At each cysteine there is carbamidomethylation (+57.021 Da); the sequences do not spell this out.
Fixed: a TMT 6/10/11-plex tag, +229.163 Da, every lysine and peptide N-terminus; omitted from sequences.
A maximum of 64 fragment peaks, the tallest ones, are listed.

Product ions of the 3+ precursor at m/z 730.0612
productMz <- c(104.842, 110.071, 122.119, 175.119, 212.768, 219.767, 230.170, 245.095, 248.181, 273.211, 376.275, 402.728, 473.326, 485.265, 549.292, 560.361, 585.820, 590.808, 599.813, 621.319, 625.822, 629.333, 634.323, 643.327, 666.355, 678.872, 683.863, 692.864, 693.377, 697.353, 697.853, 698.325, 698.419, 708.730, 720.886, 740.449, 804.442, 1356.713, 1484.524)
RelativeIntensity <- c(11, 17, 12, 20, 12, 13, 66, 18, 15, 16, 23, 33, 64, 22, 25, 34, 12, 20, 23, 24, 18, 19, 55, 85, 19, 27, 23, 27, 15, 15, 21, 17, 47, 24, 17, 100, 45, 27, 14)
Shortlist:
1. EREPVEQTSVPM(ox)SPK	confident
Chemical formula: C88[13C]8H160N22[15N]2O31S
Monoisotopic mass: 2187.1611 Da
Error: +0.3 ppm
Explained intensity: 63%
Protein: Huntingtin (HTT, A0A8V0YVY1)
Residues: 1189-1203
Organism: Gallus gallus
Observed mass: 2187.162 Da
Residues whose order the peaks leave open: E1-E6, P11-M12
Fragment ions: 230.170 is intact tag | 245.095 is internal-PM(ox) | 376.275 is y1 | 402.728 is y5 2+ | 473.326 is y2 | 485.265 is b6 2+ | 549.292 is b7 2+ | 560.361 is y3 | 590.808 is b8-H2O 2+ | 599.813 is b8 2+ | 634.323 is b9-H2O 2+ | 643.327 is b9 2+ | 683.863 is b10-H2O 2+ | 692.864 is b10 2+ | 708.730 is parent-CH4SO 3+ | 740.449 is y5-CH4SO | 804.442 is y5

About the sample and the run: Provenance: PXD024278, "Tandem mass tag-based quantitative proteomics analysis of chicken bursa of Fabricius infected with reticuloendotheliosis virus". The sample was sourced from Gallus gallus. Conditions of this sample: strain: specific-pathogen-free chicken; material: bursa of Fabricius; fraction: 5. The digesting enzyme was trypsin. Instrument: Q Exactive Plus, HCD.